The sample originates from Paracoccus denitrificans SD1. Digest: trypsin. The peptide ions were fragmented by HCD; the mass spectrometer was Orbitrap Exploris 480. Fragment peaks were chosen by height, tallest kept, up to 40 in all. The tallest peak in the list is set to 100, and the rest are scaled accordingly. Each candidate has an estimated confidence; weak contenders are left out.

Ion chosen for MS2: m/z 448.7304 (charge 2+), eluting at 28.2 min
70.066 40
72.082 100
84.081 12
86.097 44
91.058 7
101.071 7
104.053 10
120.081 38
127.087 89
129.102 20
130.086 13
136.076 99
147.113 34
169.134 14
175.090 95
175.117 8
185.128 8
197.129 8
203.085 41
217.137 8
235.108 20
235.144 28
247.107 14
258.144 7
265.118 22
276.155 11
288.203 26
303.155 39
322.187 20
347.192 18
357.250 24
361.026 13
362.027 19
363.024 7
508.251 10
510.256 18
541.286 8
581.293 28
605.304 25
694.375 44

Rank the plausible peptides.
AMLAYAEK [secure, 99%]

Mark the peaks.
136.076 → imm(Y)
175.090 → a2
694.375 → y6
86.097 → imm(L/I)
203.085 → b2
147.113 → y1
581.293 → y5
129.102 → y1-H2O
235.108 → int(AY)
347.192 → y3
510.256 → y4
130.086 → y1-NH3
84.081 → imm(K-NH3)
276.155 → y2
104.053 → imm(M)
185.128 → int(LA)
258.144 → y2-H2O

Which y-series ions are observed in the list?
y1, y2, y3, y4, y5 and y6.

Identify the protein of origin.
Uncharacterized peroxidase-related enzyme (Pden_3877, A1B8U9), residues 133 to 140.

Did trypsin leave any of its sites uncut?
None were missed.

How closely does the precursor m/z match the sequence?
The mass error is -1.2 ppm, as the calculated m/z is 448.7309.